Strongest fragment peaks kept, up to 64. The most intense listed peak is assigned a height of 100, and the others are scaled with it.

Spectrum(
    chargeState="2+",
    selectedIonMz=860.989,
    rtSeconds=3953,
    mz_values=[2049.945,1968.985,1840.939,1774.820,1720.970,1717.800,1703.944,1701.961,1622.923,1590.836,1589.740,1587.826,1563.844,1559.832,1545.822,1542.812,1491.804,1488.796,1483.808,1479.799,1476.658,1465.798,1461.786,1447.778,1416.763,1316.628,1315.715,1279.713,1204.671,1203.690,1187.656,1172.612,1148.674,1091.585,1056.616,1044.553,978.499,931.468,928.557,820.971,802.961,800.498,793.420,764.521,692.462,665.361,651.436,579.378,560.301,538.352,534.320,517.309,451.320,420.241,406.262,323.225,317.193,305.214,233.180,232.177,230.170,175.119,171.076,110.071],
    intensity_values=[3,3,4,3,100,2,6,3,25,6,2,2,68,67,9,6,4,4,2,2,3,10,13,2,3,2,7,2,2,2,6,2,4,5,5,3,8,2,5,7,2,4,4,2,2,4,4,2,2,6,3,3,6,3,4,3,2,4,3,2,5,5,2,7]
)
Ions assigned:
  175.119 y1
  305.214 intact tag
  317.193 y3
  406.262 b1
  517.309 y5
  534.320 b2
  665.361 b3
  793.420 b4
  800.498 y8
  928.557 y9
  978.499 b6
  1056.616 y10
  1091.585 b7
  1187.656 y11
  1204.671 b8
  1315.715 y12
  1720.970 precursor
Candidate peptides:
  [TMTpro]-TQMQQGLISIAAR (0.90)
Modifications: a TMTpro tag on the N-terminus; Formula: C67[13C]7H130N20[15N]2O22S; Cleavages seen: 10 of 12; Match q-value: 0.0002; Protein match: Ral GTPase-activating protein subunit alpha-1 (Ralgapa1, O55007)

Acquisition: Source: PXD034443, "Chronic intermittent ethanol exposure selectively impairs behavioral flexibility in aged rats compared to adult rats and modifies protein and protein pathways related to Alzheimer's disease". The sample was obtained from Rattus norvegicus. Experimental condition: material: hippocampus; time: aged (70 weeks old at start); tmt mix: ethanol gavage and water gavage rats; fraction: 10. Digestion was done with trypsin. Which instrument? Q Exactive HF.